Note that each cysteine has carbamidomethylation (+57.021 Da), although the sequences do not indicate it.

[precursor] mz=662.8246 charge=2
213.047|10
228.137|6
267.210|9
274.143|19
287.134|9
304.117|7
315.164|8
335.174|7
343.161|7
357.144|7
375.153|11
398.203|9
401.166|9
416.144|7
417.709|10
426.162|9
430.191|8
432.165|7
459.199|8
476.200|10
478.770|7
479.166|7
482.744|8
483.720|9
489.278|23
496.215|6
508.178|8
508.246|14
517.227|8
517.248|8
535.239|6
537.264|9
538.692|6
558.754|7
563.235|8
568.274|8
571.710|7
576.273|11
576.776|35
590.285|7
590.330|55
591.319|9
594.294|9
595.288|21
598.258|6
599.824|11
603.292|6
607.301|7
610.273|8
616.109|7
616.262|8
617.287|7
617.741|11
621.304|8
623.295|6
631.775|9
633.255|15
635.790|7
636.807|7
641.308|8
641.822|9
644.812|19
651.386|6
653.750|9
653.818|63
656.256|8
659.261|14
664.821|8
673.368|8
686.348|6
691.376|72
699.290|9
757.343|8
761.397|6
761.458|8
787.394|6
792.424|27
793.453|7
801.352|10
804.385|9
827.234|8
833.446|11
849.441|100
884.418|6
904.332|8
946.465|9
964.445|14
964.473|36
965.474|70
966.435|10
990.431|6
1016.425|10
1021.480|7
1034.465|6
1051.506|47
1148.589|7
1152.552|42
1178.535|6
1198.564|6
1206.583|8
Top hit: TATSN[Deamidated]GTTTGGLSR
Match confidence: firm, 99%
Mass error: +6.0 ppm | Matched intensity: 46% | Bonds covered: 8 of 13 | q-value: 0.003 | Neutral mass: 1323.635 Da
Labelled peaks: 228.137 (internal GGL), 274.143 (b(3)), 304.117 (internal TSN[Deamidated]), 343.161 (b(4)-H2O), 375.153 (internal ATSN[Deamidated]), 476.200 (b(5)), 482.744 (y(10)²⁺), 489.278 (y(5)), 517.248 (y(11)-H2O²⁺), 568.274 (y(12)-NH3²⁺), 576.776 (y(12)²⁺), 590.330 (y(6)), 603.292 (y(13)-H2O²⁺), 616.262 (b(7)-H2O), 653.818 (prec-H2O²⁺), 673.368 (y(7)-H2O), 691.376 (y(7)), 792.424 (y(8)), 849.441 (y(9)), 946.465 (y(10)-H2O), 964.473 (y(10)), 1034.465 (y(11)-NH3), 1051.506 (y(11)), 1152.552 (y(12))

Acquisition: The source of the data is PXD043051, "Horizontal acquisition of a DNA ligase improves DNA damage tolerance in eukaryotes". The sample material stems from Adineta vaga. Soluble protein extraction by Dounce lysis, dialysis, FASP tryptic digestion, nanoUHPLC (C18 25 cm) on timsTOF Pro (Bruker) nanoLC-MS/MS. Experimental condition: material: whole animal soluble protein extract. Cleavage enzyme: trypsin. For these measurements the instrument was timsTOF Pro.